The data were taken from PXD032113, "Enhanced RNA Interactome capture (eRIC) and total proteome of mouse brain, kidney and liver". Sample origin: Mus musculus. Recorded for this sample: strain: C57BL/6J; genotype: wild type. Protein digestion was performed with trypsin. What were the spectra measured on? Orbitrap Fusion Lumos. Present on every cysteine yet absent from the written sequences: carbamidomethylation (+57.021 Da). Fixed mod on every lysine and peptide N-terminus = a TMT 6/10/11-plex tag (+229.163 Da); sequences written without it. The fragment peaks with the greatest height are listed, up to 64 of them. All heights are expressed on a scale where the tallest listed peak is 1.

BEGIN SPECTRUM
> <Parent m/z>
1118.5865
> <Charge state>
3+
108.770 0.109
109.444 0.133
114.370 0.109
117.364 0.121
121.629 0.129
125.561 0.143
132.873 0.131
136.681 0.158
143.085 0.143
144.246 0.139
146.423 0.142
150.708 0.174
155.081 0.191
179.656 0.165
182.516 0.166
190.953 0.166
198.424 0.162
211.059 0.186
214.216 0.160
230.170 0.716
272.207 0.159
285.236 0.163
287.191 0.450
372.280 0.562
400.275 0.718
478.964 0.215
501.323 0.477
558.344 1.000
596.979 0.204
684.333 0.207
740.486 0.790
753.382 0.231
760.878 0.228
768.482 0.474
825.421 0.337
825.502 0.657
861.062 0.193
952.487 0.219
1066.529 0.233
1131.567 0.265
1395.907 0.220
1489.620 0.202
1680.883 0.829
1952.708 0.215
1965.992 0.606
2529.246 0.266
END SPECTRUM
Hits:
1. GLTGPIGPP[Oxidation]GPAGAP[Oxidation]GDKGEAGPSGPP[Oxidation]GPTGAR, 0.30
Annotated peaks: b4 (558.344), y16 (1680.883), a6 (740.486), b2 (400.275), cleaved tag (230.170), b7 (825.502), y19 (1965.992), a2 (372.280), b3 (501.323), b6 (768.482), b1 (287.191), y9 (825.421), y26 (2529.246), y23²⁺ (1131.567), y12 (1066.529), int(GP) (155.081)